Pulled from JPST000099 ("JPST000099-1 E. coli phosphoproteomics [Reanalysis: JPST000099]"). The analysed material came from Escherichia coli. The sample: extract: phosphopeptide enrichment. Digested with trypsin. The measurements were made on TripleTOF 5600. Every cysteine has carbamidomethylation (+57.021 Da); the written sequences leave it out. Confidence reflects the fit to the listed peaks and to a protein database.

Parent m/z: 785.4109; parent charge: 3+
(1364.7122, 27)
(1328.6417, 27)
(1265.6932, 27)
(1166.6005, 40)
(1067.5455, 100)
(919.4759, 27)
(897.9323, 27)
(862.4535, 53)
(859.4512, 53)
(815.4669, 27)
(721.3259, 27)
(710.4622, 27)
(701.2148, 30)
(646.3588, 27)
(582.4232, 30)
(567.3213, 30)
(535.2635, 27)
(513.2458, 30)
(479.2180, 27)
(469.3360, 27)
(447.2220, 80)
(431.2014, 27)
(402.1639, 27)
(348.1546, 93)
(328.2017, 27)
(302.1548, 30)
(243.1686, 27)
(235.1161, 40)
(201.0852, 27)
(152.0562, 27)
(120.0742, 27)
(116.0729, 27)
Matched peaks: y9 = 1067.55, y10 = 1166.60, y11 = 1265.69, y17(2+) = 862.45, b2 = 201.09, b3 = 348.15, b4 = 447.22, a1 = 116.07
Peptide: [Dimethyl]-DGFVIAGGGGMVVVEELEHALAR [40%] or anything else [60%]